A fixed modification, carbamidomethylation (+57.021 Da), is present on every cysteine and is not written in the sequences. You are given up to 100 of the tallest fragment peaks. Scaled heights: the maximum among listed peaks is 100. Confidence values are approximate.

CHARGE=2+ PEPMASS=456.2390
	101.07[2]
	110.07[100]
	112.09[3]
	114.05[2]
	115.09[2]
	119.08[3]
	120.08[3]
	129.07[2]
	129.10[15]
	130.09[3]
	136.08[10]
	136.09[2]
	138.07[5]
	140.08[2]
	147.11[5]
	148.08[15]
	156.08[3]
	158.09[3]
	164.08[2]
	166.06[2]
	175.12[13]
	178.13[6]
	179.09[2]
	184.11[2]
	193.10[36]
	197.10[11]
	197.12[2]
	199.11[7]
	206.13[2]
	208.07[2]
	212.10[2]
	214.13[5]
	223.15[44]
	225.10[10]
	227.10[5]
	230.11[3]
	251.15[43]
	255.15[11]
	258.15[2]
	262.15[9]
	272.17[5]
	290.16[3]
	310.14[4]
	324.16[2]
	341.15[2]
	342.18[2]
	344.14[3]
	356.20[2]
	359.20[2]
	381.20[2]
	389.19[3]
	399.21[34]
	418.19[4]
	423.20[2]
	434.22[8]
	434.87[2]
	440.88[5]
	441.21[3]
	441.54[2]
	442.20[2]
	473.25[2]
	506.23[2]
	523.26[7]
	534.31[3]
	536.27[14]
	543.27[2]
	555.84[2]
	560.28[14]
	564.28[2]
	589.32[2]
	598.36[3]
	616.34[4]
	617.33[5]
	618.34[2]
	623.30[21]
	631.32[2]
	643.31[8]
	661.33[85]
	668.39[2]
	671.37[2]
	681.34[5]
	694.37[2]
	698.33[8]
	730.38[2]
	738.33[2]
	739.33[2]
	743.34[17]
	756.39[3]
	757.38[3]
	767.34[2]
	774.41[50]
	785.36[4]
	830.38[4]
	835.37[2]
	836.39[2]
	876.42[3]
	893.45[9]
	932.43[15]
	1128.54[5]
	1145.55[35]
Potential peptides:
* HLTSNSPR - very strong
Mods: none
Elemental formula: C37H62N14O13
Monoisotopic mass: 910.4621 Da
Precursor error: +1.5 ppm
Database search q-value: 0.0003
Precursor neutral mass: 910.463 Da
Residues whose order the peaks leave open: none
What each peak is: immonium H = 110.07, y6 = 661.33, y7 = 774.41, a2 = 223.15, b2 = 251.15, y5 = 560.28, y1 = 175.12, y2-NH3 = 255.15, y6-H2O = 643.31, y2 = 272.17, y7-NH3 = 757.38, y7-H2O = 756.39, immonium R-NH3 = 112.09, y1-NH3 = 158.09, y3-NH3 = 342.18, y3 = 359.20, y4 = 473.25

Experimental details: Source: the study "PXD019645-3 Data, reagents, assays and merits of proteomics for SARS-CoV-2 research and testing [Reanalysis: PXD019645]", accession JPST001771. Sample details: material: cells. Enzymatic digestion was performed using trypsin. Tandem mass spectra were obtained on Orbitrap Fusion Lumos.